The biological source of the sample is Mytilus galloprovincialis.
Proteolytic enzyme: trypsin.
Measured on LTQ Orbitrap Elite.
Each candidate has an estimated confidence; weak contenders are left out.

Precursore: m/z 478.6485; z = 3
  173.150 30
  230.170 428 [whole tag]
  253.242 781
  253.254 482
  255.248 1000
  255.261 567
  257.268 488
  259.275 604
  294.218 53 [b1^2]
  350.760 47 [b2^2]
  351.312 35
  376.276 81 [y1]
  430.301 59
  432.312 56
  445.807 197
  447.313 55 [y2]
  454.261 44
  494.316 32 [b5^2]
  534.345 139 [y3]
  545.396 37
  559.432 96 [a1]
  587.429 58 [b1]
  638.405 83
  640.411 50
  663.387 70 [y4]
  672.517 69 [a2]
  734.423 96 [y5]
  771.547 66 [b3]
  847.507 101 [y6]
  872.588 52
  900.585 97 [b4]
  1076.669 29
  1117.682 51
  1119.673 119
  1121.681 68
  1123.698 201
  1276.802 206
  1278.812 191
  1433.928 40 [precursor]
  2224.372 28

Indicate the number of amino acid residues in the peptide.
Residue count: 7.

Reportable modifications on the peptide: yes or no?
Yes, namely a TMT 6/10/11-plex tag on the N-terminus, a TMT 6/10/11-plex tag on K1 and a TMT 6/10/11-plex tag on K7.

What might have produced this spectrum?
[TMT6plex]-K[TMT6plex]LAESAK[TMT6plex]
Confidence: almost certain

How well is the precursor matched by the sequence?
With a calculated m/z of 478.6480, the error comes to +1.0 ppm.

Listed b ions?
b1, b2, b3, b4 and b5.